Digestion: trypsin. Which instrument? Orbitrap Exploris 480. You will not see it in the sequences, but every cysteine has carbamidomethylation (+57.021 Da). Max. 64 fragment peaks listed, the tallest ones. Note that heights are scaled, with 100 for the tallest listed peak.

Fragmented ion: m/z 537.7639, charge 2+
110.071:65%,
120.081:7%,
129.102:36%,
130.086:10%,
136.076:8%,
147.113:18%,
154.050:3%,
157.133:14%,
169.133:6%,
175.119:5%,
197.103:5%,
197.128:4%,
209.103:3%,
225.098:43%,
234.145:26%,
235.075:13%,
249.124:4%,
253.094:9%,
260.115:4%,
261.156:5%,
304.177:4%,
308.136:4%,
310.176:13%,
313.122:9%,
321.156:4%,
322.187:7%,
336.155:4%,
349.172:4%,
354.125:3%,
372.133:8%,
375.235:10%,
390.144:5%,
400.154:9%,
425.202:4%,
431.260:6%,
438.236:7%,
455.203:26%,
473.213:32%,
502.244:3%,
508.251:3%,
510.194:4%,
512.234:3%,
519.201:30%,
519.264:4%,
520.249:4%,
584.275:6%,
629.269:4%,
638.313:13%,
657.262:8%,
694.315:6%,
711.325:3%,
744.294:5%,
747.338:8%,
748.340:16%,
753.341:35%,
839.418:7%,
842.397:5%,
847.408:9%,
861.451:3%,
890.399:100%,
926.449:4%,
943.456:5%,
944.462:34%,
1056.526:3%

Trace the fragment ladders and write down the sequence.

The precursor ion at m/z 537.7639 carries charge 2+, so its neutral mass is 1073.513 Da.

Here is the y series, read from the C-terminus and starting from water plus a proton (19.018):
y1 147.113: +128.095 = K
y2 234.145: +87.032 = S
y4 438.236: +204.091 = possibly F + G (order not shown)
y6 638.313: +200.077 = possibly A + E (order not shown)
y7 753.341: +115.028 = D
y8 890.399: +137.058 = H
Spacing between the final y ion and MH+: 184.12 = possibly A + L/I (order not shown)

b-ion series, N-terminus onward, starting at 1.007 (a proton):
b? 322.187: +321.180 = residues not identified by this step
b? 508.251: +186.064 = possibly W, or A + D, or E + G (order not shown)
b? 694.315: +186.064 = possibly W, or A + D, or E + G (order not shown)
Beyond the last b ion, up to the whole peptide (MH+, less water): 362.19 = residues not identified by this step

The complement of y 638.313 lies 71.04 from b 508.251: A
The complement of y 438.236 lies 129.04 from b 508.251: E
The complement of y 438.236 lies 57.02 from b 694.315: G
The complement of y 234.145 lies 147.07 from b 694.315: F

Putting the steps together: <gap 184.12>HDAEGFSK. This is not a full sequence.

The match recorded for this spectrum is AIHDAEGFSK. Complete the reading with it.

184.12 = AI (calculated 184.121)
Calculated mass 1073.514 Da; observed 1073.513 Da.

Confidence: 99%
Fragment annotation: 110.07: Imm-H | 120.08: Imm-F | 129.10: y1-H2O | 130.09: y1-NH3 | 147.11: y1 | 157.13: a2 | 225.10: int(HD-CO) | 234.15: y2 | 253.09: int(HD) | 304.18: b3-H2O | 322.19: b3 | 438.24: y4 | 502.24: y9++ | 508.25: b5 | 638.31: y6 | 694.32: b7 | 753.34: y7 | 890.40: y8